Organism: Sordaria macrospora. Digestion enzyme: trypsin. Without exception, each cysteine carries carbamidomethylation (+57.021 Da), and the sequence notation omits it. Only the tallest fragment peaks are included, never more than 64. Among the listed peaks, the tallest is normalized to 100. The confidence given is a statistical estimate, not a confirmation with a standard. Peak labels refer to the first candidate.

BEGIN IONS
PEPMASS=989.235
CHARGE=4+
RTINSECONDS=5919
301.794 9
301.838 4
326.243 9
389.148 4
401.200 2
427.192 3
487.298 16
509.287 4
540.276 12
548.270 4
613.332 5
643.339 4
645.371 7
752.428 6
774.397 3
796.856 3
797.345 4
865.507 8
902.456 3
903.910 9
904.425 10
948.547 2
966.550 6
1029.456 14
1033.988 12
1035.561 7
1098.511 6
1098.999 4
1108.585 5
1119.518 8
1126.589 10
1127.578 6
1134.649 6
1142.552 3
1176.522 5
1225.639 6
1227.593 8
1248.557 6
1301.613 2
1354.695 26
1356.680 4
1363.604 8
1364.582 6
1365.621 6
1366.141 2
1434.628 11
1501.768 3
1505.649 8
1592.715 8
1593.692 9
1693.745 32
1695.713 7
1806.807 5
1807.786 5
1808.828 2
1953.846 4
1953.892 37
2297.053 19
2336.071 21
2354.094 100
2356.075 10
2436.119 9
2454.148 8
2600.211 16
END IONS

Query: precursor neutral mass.
3952.911 Da = 4 × (m/z − 1.00728).

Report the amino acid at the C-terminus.
Lysine, i.e. K.

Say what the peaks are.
{"487.298": "y4", "645.371": "y6", "774.397": "y7", "1119.518": "y10", "1248.557": "y11", "1363.604": "y12", "1434.628": "y13", "1505.649": "y14", "1592.715": "y15", "796.856": "y15 2+", "1693.745": "y16", "1806.807": "y17", "903.910": "y17 2+", "1953.892": "y18", "1033.988": "y19 2+", "1098.511": "y20 2+", "2297.053": "y21", "2354.094": "y22", "2600.211": "y24", "326.243": "b3", "752.428": "b7", "865.507": "b8", "966.550": "b9", "1126.589": "b10", "1225.639": "b11", "1354.695": "b12", "1501.768": "b13", "2336.071": "y22-H2O", "2436.119": "y23-NH3", "948.547": "b9-H2O", "1108.585": "b10-H2O", "389.148": "internal CVE", "401.200": "internal GTEL", "427.192": "internal PTNN", "540.276": "internal PTNNI"}

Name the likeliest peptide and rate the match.
VILPTNNITCVEFVGTELFITSAADEESEEGTPSRK
ID confidence: high
Close rivals: -

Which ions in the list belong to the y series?
y4, y6, y7, y10, y11, y12, y13, y14, y15, y16, y17, y18, y19, y20, y21, y22 and y24.

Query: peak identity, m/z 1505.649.
mz=1505.649; ion=y14; description=the last 14 residues (AADEESEEGTPSRK), charge 1+

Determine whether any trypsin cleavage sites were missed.
Yes: after R35 (1 in all).

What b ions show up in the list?
b3, b7, b8, b9, b10, b11, b12 and b13.